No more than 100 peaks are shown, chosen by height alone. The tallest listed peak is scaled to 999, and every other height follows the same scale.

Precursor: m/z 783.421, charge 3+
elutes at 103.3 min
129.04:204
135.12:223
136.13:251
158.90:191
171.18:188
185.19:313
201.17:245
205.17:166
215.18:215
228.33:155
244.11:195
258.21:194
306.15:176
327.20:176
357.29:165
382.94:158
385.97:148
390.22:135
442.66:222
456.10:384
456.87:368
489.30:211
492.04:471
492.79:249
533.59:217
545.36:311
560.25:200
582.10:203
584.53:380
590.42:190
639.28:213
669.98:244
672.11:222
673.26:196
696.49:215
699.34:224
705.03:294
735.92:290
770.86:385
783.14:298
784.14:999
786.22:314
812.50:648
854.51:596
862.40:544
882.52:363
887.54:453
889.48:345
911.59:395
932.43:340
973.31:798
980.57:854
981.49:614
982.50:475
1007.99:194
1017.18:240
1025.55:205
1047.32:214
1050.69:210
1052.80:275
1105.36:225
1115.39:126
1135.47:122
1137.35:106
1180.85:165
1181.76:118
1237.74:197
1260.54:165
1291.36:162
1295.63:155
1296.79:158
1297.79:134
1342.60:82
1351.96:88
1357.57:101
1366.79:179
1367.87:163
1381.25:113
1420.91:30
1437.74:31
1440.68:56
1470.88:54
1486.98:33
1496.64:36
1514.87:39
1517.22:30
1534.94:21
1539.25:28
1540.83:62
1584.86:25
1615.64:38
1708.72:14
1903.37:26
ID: NLRSDLLVAADSITNTMSSLVK
Posterior probability: 99%
Share of listed intensity explained: 23%
Bond coverage: 8 of 21
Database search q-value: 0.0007
From protein: Dystrobrevin alpha (Dtna, Q9D2N4)
Taxon: Mus musculus
Observed mass: 2347.241 Da
Stretches of unproven order: N1-L6, S12-I13, T14-M17, S18-K22
Explained peaks: 228.33 [b2 or y2-H2O], 492.04 [b9 2+], 533.59 [y5], 582.10 [y11-H2O 2+], 699.34 [b6], 812.50 [b7], 911.59 [b8], 980.57 [y9], 981.49 [y9 M+1], 1180.85 [y11], 1181.76 [y11 M+1], 1237.74 [b12-H2O], 1295.63 [y12], 1296.79 [y12 M+1], 1366.79 [y13], 1367.87 [y13 M+1], 1420.91 [y14-NH3], 1437.74 [y14]

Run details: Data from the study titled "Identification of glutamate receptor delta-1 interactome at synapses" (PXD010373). Sampled organism(s): Mus musculus. Conditions of this sample: strain: Swiss; material: brain synaptic membrane fraction; time: postnatal day 15; extract: immunoprecipitation, on-bead tryptic digest. Cleaved with trypsin. The instrument was Orbitrap Fusion Lumos, and the fragmentation method was HCD. MS2 resolution: low (0.5 m/z tolerance).